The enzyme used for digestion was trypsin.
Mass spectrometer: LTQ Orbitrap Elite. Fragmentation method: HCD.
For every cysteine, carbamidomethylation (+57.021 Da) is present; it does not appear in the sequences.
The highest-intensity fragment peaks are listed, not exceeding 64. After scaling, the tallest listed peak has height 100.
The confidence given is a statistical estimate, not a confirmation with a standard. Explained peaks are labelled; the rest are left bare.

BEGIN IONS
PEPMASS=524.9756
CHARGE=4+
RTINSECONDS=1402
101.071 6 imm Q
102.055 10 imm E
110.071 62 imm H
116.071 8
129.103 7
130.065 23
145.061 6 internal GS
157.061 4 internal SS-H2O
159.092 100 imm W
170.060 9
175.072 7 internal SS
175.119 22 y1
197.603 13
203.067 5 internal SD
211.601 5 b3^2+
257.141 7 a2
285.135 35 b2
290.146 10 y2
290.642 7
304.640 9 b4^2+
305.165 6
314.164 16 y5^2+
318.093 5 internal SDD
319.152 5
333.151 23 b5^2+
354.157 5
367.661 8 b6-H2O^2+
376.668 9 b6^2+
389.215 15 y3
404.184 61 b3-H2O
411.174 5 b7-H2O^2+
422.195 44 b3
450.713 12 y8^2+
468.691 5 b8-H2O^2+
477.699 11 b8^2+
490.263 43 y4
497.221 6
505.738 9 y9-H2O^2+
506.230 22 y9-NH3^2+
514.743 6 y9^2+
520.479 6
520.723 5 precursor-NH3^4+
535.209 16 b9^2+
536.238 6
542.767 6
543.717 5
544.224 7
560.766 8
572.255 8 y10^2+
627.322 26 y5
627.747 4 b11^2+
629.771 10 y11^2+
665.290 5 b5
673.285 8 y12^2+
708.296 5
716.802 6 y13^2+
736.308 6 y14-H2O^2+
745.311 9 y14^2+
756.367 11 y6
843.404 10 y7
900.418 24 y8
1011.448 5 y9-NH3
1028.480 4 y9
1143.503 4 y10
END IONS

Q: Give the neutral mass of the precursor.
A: The expression (m/z − 1.00728) × 4 evaluates to 2095.873 Da.

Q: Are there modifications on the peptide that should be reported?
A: Modifications to report: none.

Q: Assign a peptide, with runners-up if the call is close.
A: HFHWGSSDDQGSEHTVDR
Posterior probability: 0.99

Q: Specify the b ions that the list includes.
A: b2, b3, b4, b5, b6, b8, b9 and b11.

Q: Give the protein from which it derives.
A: Carbonic anhydrase 2 (CA2, P00921, Bos taurus), residues 94 to 111.